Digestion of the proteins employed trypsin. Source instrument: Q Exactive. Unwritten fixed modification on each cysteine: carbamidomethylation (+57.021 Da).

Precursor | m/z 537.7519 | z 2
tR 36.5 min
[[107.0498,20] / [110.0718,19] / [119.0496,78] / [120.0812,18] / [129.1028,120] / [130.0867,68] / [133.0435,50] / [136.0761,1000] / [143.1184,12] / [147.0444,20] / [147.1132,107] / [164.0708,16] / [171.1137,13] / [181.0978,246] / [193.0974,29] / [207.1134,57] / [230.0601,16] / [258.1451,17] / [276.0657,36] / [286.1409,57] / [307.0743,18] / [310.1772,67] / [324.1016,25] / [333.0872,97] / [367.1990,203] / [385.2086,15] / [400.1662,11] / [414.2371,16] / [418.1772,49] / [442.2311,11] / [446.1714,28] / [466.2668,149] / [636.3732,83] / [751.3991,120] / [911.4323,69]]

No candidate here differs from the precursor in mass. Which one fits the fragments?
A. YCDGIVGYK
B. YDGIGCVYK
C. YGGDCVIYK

A
Number of matched b and y ions: 8 for A, 3 for B and 3 for C.

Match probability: 0.99
Annotation:
| m/z | ion |
|---|---|
| 129.1028 | y_1-18 |
| 130.0867 | y_1-17 |
| 133.0435 | immonium C(cam) |
| 136.0761 | immonium Y |
| 143.1184 | internal-GI-28 |
| 147.1132 | y_1 |
| 171.1137 | internal-GI |
| 276.0657 | internal-CD |
| 286.1409 | internal-DGI |
| 310.1772 | y_2 |
| 324.1016 | b_2 |
| 333.0872 | internal-CDG |
| 367.1990 | y_3 |
| 385.2086 | internal-DGIV |
| 446.1714 | internal-CDGI |
| 466.2668 | y_4 |
| 636.3732 | y_6 |
| 751.3991 | y_7 |
| 911.4323 | y_8 |